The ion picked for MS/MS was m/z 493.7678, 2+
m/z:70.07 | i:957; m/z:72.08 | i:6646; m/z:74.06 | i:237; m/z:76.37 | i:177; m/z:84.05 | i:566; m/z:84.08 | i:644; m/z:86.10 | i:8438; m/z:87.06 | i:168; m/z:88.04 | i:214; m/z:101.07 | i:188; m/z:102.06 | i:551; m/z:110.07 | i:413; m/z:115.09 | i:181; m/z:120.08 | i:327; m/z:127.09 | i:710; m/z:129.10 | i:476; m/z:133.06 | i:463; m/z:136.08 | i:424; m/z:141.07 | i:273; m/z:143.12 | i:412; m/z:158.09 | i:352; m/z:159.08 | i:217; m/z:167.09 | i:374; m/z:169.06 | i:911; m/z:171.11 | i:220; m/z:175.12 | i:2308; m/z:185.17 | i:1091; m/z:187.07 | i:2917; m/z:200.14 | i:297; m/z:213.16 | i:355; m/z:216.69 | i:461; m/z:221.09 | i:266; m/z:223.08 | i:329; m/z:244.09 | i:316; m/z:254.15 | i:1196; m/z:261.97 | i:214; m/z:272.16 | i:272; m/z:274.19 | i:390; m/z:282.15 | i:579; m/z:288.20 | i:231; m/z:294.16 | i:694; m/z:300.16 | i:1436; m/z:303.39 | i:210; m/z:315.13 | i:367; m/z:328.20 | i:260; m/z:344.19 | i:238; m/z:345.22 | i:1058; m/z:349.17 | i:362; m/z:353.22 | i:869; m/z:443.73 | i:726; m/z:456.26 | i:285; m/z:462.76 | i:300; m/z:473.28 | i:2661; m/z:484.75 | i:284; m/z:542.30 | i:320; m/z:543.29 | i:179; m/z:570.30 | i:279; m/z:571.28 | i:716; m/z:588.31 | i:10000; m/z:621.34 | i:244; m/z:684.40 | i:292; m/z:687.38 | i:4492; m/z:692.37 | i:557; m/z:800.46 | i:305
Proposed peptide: EGLVDQAVR, 99%
Modifications: none
Formula: C41H71N13O15
Calculated mass: 985.5193 Da
Mass error: +1.8 ppm
Intensity explained: 78%
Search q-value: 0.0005
Precursor neutral mass: 985.521 Da
Order not shown by the fragments: E1-G2
Fragment annotation:
ion	m/z
y1	175.12
y2	274.19
y3	345.22
y4	473.28
y5	588.31
y6	687.38
y6(2+)	344.19
y7	800.46
b2	187.07
b3	300.16
y1-17	158.09
y3-17	328.20
y4-17	456.26
y5-18	570.30
y5-17	571.28
b2-18	169.06
b3-18	282.15
a1	102.06
a2	159.08
a3	272.16
int. GL-28	143.12
int. GL	171.11
int. LV-28	185.17
int. LV	213.16
int. DQ	244.09
int. DQA	315.13
immonium V	72.08
immonium E-18	84.05
immonium L/I	86.10
immonium D	88.04
immonium Q	101.07

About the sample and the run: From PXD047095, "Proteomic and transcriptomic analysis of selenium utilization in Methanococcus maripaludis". The specimen is from Methanococcus maripaludis. Peptides were produced with trypsin as the protease. Spectra were acquired by HCD fragmentation; the instrument was Q Exactive.